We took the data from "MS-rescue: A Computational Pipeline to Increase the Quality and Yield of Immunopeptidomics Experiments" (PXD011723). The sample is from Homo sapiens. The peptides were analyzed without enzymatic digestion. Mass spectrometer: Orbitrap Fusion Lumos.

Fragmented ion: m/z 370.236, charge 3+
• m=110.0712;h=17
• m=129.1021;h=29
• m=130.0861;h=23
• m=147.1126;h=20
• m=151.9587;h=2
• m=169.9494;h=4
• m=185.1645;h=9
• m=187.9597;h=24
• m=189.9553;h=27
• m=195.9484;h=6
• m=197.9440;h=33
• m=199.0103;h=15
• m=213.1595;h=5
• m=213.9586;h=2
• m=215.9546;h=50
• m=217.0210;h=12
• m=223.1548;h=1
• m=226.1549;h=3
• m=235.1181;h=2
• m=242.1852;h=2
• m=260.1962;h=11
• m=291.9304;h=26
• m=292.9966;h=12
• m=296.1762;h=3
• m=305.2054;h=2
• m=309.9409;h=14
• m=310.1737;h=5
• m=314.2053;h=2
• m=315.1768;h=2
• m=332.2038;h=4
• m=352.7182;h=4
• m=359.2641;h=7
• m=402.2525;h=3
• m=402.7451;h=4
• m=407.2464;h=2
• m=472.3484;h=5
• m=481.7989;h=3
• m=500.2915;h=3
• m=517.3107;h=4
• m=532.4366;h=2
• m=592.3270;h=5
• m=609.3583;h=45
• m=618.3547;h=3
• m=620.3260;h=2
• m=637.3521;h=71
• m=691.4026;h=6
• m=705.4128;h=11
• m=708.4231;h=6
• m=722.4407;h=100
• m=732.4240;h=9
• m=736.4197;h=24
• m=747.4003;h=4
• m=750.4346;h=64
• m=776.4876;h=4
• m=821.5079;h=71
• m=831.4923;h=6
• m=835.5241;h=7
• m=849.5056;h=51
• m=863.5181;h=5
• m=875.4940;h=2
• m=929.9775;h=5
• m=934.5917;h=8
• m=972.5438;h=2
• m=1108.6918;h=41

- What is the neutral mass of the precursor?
  With 1.00728 as the proton mass, (m/z − 1.00728) × 3 = 1107.686 Da.

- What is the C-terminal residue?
  Lysine (K).

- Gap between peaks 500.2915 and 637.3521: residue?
  The separation is 137.0606, consistent with histidine (H) at residue mass 137.0589.

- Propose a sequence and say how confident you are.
  GTRKGHIVIK
Conf.: almost certain

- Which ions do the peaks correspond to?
  y1 (147.1126); y2 (260.1962); y3 (359.2641); y4 (472.3484); y5²⁺ (305.2054); b3 (315.1768); b5 (500.2915); b6 (637.3521); b7 (750.4346); b8 (849.5056); b9²⁺ (481.7989); y1-H2O (129.1021); y1-NH3 (130.0861); y2-H2O (242.1852); b6-NH3 (620.3260); b6-H2O²⁺ (310.1737); b7-H2O (732.4240); b8-H2O (831.4923); a6 (609.3583); a7 (722.4407); a8 (821.5079); precursor (1108.6918); imm. H (110.0712)

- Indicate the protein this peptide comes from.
  Rap guanine nucleotide exchange factor 2 (RAPGEF2, Q9Y4G8), residues 264 to 273 (shared; other genes: 1).

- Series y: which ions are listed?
  y1, y2, y3, y4 and y5.